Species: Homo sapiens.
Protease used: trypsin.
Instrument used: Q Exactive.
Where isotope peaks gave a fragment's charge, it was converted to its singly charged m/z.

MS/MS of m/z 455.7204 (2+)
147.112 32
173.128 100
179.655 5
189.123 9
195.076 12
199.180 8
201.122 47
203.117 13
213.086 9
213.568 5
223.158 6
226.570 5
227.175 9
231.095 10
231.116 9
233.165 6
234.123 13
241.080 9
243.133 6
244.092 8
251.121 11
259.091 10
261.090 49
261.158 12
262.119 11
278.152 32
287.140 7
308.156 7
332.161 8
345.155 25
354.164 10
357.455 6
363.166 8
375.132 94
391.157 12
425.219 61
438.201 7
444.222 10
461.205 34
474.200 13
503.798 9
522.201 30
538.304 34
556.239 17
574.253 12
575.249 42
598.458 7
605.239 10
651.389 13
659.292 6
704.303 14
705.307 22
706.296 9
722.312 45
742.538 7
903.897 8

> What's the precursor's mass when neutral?
Evaluating 2 × (m/z − 1.00728) gives 909.426 Da.

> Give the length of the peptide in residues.
8 amino acid residues.

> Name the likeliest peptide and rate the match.
TVMENFVA (prob. 0.95)

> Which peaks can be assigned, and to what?
mz,ion
173.13,a2
375.13,MEN internal
201.12,b2
722.31,b6
575.25,b5
461.21,b4
522.20,MENF internal
704.30,b6-H2O
474.20,VMEN internal
391.16,ENF internal
189.12,y2
332.16,b3

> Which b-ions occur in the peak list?
b2, b3, b4, b5 and b6.

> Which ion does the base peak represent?
It is a2 at m/z 173.128: the first 2 residues (TV), charge 1+, minus CO.

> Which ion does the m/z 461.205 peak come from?
The signal at m/z 461.205 corresponds to b4, namely the first 4 residues (TVME), charge 1+.

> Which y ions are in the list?
y2.